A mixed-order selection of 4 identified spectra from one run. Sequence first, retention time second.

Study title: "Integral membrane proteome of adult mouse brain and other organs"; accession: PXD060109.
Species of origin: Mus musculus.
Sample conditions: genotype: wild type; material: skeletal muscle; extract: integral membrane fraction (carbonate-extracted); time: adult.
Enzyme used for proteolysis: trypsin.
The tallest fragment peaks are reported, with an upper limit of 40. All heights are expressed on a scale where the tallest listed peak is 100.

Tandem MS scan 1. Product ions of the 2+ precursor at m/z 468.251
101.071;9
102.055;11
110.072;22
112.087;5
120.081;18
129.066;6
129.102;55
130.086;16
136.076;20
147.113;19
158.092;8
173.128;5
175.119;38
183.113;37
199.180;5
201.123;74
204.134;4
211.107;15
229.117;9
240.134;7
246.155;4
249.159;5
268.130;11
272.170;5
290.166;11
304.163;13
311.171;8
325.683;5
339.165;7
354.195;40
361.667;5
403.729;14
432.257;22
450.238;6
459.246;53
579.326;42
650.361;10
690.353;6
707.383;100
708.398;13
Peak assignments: y1 +R = 175.119 | y2 +E = 304.163 | y3 +K = 432.257 | y4 +F = 579.326 | y4^2+ = 290.166 | y5 +A = 650.361 | y5^2+ = 325.683 | y6 +G = 707.383 | y6^2+ = 354.195 | y7^2+ +V = 403.729 | b2 +EV = 229.117 | y1-NH3 = 158.092 | y6-NH3 = 690.353 | b2-H2O = 211.107 | b3-H2O = 268.130 | b4-H2O = 339.165 | a1 = 102.055 | a2 = 201.123 | parent-H2O^2+ = 459.246 | internal GA-CO = 101.071 | internal GA = 129.066 | immonium R-NH3 = 112.087 | immonium F = 120.081
Putative IDs:
#1 EVGAFKER (confidence 0.99)
Elution time: 32.0 minutes

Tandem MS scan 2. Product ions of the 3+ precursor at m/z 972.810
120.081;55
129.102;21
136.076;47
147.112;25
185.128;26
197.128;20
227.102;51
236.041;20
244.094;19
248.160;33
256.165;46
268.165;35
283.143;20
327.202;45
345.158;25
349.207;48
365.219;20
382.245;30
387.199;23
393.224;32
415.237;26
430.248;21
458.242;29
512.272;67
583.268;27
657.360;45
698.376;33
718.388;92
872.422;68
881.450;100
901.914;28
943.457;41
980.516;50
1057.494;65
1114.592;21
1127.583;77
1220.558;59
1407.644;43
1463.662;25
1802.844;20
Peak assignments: y1 +K = 147.112 | y2 +T = 248.160 | y3 +T = 349.207 | y4 +Y = 512.272 | y6 +SV = 698.376 | y7 +C[Propionamide] = 872.422 | y8 +A = 943.457 | y9 +N = 1057.494 | y10 +Y = 1220.558 | y15^2+ = 901.914 | b2 +LA = 185.128 | b3 +A = 256.165 | b4 +A = 327.202 | b5 +M = 458.242 | b11 = 1114.592 | y1-H2O = 129.102 | a5 = 430.248 | internal PV = 197.128 | internal EP = 227.102 | internal NE = 244.094 | internal PVA = 268.165 | internal AAAM = 345.158 | internal PELNE = 583.268 | internal PVAFLE = 657.360 | immonium F = 120.081 | immonium Y = 136.076
Putative IDs:
#1 LAAAMPVAFLEPELNEYNAC[Propionamide]SVYTTK (confidence 0.90)
Elution time: 135.8 minutes

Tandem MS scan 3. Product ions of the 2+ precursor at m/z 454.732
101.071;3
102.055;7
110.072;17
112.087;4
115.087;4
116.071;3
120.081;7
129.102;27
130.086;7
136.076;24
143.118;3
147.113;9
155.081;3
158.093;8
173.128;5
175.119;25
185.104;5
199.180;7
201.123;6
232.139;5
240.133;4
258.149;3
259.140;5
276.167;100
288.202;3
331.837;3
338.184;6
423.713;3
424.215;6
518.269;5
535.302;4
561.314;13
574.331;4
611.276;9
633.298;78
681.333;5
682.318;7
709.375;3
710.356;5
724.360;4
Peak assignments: y1 +R = 175.119 | y2 +T = 276.167 | y5 +GYD = 611.276 | y6 +L = 724.360 | b1 +[Formyl]-R = 185.104 | b4 +LGY = 518.269 | b5 +D = 633.298 | y1-NH3 = 158.093 | y2-NH3 = 259.140 | b3-NH3 = 338.184 | immonium R-NH3 = 112.087 | immonium Y = 136.076
Putative IDs:
#1 [Formyl]-RLGYDTR (confidence 0.85)
Elution time: 45.0 minutes

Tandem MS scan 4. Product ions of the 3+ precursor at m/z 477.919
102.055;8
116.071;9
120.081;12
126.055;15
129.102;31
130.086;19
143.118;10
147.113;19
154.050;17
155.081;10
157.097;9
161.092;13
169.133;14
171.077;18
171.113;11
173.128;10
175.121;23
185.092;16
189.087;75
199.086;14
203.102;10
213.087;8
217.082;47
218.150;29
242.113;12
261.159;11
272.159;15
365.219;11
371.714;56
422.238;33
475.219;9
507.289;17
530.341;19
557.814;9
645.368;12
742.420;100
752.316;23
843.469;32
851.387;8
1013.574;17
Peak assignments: y1 +R = 175.121 | y4 +QVK = 530.341 | y5 +D = 645.368 | y6 +P = 742.420 | y6^2+ = 371.714 | y7 +T = 843.469 | y7^2+ = 422.238 | y9 +GL = 1013.574 | y9^2+ = 507.289 | y10^2+ +T = 557.814 | b2 +SE = 217.082 | a2 = 189.087 | internal GL-CO = 143.118 | internal GL = 171.113 | internal PD-CO = 185.092 | internal TT = 203.102 | internal PD = 213.087 | internal TGL = 272.159 | immonium E = 102.055
Putative IDs:
#1 SETTGLTPDQVKR (confidence 0.99)
Elution time: 44.1 minutes